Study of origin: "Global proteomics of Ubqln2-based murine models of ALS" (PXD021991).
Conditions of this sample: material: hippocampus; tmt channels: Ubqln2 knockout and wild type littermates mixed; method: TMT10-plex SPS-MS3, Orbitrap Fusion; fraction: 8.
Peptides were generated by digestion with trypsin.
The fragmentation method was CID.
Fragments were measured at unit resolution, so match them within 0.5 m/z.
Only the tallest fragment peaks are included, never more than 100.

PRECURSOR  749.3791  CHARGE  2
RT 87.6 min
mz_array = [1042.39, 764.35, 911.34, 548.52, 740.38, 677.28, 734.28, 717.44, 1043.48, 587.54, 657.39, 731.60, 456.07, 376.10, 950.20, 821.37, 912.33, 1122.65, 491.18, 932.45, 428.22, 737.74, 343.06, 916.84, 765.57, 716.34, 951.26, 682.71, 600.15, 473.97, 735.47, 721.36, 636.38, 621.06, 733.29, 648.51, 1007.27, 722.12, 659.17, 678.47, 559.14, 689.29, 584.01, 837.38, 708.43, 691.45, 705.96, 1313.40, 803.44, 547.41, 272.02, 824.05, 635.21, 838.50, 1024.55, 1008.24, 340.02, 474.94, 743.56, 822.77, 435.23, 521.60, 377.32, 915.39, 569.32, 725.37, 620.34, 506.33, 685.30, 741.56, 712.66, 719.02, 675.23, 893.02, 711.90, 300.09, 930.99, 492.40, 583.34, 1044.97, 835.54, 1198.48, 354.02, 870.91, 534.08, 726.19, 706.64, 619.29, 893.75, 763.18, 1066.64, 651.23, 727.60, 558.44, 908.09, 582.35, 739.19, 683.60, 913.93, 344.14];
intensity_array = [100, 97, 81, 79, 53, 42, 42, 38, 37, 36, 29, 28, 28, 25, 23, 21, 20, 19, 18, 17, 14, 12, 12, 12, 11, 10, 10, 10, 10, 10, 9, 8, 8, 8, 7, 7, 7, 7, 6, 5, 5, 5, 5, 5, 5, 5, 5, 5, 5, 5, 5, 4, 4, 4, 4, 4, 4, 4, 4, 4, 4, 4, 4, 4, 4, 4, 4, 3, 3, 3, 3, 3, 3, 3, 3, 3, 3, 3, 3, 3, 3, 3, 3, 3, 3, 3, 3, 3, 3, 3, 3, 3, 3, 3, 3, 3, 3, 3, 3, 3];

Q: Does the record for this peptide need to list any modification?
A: Yes. Reportable: a TMT 6/10/11-plex tag on K12.

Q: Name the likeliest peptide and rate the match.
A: AIDGVMFSEGDK(tmt), 99%

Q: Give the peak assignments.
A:
a3: 272.02
b3: 300.09
y1: 376.10
a5: 428.22
b5: 456.07
y2: 491.18
y3: 548.52
b6-18: 569.32
y9^2: 600.15
y10^2: 657.39
y4: 677.28
y4 13C: 678.47
b7-18: 716.34
b7: 734.28
b7 13C: 735.47
parent-18^2: 740.38
y5: 764.35
b8-18: 803.44
b8: 821.37
y6: 911.34
y6 13C: 912.33
b9-18: 932.45
b9: 950.20
b9 13C: 951.26
b10: 1007.27
b10 13C: 1008.24
y7: 1042.39
y7 13C: 1043.48
y9: 1198.48